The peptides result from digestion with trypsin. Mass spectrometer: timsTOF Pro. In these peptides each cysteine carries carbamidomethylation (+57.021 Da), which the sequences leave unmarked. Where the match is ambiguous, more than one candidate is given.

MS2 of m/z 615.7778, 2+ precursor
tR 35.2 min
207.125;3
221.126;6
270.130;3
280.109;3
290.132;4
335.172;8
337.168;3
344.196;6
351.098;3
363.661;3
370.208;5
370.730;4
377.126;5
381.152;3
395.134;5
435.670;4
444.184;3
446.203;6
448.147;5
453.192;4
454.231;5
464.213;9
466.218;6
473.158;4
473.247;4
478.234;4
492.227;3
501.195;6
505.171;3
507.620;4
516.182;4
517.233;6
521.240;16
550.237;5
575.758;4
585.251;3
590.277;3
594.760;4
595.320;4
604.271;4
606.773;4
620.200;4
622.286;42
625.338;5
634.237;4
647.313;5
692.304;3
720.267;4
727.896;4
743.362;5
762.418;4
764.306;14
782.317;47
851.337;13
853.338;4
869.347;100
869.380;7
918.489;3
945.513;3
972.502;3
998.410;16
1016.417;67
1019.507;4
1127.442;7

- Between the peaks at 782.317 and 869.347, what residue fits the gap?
  The spacing comes out at 87.030. That corresponds to serine (S), residue mass 87.032.

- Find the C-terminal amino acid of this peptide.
  The residue is lysine (K).

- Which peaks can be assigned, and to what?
  335.172: y3, 464.213: y4, 521.240: y5, 622.286: y6, 782.317: y7, 869.347: y8, 1016.417: y9, 446.203: y4-H2O, 604.271: y6-H2O, 764.306: y7-H2O, 851.337: y8-H2O, 998.410: y9-H2O, 344.196: b3-H2O, 692.304: b6-H2O, 606.773: parent-H2O(2+), 448.147: int CTGE

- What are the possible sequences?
  LTFSCTGEGMK [99%]

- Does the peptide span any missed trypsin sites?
  The peptide contains none.

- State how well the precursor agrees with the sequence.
  Taking 615.7783 as the calculated m/z, the error equals -0.8 ppm.